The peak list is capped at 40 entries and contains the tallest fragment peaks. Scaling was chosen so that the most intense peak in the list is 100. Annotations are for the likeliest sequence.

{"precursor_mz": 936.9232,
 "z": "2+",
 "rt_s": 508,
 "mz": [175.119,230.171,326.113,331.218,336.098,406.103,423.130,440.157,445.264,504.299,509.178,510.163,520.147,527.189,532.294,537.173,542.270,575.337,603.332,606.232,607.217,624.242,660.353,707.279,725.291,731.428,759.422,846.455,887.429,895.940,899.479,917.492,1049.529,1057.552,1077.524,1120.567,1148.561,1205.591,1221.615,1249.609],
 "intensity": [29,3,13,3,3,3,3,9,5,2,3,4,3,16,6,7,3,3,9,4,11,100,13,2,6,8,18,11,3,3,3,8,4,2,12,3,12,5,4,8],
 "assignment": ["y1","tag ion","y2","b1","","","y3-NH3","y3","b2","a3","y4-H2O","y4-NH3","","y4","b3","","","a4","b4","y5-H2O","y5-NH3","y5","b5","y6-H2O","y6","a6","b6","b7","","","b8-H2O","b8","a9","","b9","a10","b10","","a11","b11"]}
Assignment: (+229.16)-TNSAGVSAC(+57.02)ATPSNC(+47.98)R
Confidence: strong
Mass error: +0.7 ppm | Cleavages seen: 15 of 15 | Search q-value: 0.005 | Precursor neutral mass: 1871.832 Da

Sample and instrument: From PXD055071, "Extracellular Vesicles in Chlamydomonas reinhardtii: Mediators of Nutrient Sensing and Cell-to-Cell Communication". Sample organism: Chlamydomonas reinhardtii. Conditions of this sample: material: extracellular vesicles from culture medium. Protein digestion was performed with trypsin. Spectra from Orbitrap Fusion, fragmentation method HCD.